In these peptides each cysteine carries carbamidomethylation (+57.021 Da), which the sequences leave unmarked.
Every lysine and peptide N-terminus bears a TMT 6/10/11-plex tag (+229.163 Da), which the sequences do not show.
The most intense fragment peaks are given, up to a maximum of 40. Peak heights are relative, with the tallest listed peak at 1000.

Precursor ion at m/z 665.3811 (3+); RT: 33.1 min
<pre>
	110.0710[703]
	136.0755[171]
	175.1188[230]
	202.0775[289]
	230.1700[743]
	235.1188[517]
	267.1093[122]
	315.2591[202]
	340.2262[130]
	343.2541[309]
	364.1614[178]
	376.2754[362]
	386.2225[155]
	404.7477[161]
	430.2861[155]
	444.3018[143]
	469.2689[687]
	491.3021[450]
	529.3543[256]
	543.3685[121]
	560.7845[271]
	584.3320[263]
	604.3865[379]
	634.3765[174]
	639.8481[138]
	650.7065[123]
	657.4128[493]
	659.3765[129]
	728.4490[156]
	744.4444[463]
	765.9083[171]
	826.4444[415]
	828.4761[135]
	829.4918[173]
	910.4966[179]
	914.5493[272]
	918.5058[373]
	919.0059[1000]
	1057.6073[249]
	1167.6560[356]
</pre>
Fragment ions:
y1	175.1188
y3^2	340.2262
y4^2	404.7477
y5^2	469.2689
y12^2	826.4444
b1	343.2541
b2	444.3018
b3	543.3685
b4	657.4128
b5	728.4490
b6	829.4918
b8	1057.6073
a1	315.2591
precursor-H2O^3	659.3765
internal-EFK	634.3765
cleaved tag	230.1700
Top candidate: ITVNATIDEEFKR
Certainty: 99%
Modifications: only the fixed ones
Molecular formula: C83[13C]8H150N20[15N]2O27
Error: -1.8 ppm
Backbone bonds with an ion: 10 of 12
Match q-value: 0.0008
Protein: tRNA pseudouridine synthase C (EU348_17930, A0A411DRJ8)
Neutral mass: 1993.121 Da
Residues whose order the peaks leave open: I7-D8, F11-K12

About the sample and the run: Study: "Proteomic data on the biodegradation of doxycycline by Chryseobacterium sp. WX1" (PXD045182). The sample comes from Chryseobacterium sp. P567. The sample: strain: WX1; material: cells; time: 24 h; medium: doxycycline degradation medium. Proteolysis was carried out with trypsin. Setup: Orbitrap Exploris 480, HCD.